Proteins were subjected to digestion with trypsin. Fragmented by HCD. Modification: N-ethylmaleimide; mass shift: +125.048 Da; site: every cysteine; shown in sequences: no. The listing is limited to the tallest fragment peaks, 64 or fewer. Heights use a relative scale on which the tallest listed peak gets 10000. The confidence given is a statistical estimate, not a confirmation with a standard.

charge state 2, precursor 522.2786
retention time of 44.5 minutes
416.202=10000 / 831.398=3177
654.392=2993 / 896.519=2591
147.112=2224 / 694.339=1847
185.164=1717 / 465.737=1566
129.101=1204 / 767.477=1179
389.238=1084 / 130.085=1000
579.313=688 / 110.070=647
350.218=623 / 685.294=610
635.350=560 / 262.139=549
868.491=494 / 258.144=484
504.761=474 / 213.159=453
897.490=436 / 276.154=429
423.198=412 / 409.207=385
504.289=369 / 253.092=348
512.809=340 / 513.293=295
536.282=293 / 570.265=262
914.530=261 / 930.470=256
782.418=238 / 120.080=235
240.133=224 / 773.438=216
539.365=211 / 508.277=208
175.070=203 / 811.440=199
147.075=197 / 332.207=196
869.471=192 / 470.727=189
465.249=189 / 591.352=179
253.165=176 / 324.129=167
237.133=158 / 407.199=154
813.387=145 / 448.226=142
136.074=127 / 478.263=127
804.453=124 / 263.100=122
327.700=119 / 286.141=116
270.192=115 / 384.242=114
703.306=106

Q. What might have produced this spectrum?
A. LVHDAVFDK [0.99]

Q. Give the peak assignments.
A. y(1) at 147.112; y(2) at 262.139; y(3) at 409.207; y(4) at 508.277; y(5) at 579.313; y(6) at 694.339; y(7) at 831.398; y(7)++ at 416.202; y(8) at 930.470; y(8)++ at 465.737; b(2) at 213.159; b(3) at 350.218; b(4) at 465.249; b(5) at 536.282; b(6) at 635.350; b(7) at 782.418; y(1)-H2O at 129.101; y(1)-NH3 at 130.085; y(7)-H2O at 813.387; y(7)-H2O++ at 407.199; b(3)-H2O at 332.207; a(2) at 185.164; internal-VH at 237.133; internal-HD at 253.092; internal-FD at 263.100; internal-DAV at 286.141; internal-HDA at 324.129; internal-VHDA at 423.198; immonium H at 110.070; immonium F at 120.080

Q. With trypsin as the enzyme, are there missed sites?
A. None present.

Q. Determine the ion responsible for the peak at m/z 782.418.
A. At m/z 782.418 the ion is b(7), which denotes the first 7 residues (LVHDAVF), charge 1+.